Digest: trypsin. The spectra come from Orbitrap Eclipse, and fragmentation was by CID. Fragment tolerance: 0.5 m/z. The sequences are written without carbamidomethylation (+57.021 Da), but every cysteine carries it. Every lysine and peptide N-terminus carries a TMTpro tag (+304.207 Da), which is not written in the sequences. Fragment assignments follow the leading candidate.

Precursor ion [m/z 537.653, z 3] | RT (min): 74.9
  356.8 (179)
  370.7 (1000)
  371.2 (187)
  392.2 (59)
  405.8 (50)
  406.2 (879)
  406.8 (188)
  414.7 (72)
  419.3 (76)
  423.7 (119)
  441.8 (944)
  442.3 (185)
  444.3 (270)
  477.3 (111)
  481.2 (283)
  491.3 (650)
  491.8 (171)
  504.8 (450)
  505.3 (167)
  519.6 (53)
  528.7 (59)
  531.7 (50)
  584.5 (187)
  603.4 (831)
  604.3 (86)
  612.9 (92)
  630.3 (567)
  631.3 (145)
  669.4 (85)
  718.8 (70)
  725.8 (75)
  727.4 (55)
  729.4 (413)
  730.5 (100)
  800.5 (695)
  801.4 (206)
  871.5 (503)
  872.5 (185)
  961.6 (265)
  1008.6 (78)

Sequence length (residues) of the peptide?
Residues: 12.

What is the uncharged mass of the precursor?
The calculation (m/z − 1.00728) × 3 returns 1609.937 Da.

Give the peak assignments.
ion	m/z
y4	444.3
y5 +W	630.3
y6 +V	729.4
y7 +A	800.5
y8 +A	871.5
y9 +H	1008.6
y9++	504.8
b1 +N	419.3
b3 +LA	603.4
b4++ +H	370.7
b5++ +A	406.2
b6++ +A	441.8
b7++ +V	491.3
b8++ +W	584.5
b9++ +G	612.9
b10++ +L	669.4
b11++ +V	718.8
b3 isotope	604.3
y5 isotope	631.3
y6 isotope	730.5
y7 isotope	801.4
y8 isotope	872.5

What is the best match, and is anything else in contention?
{"NLAHAAVWGLVR": "almost certain"}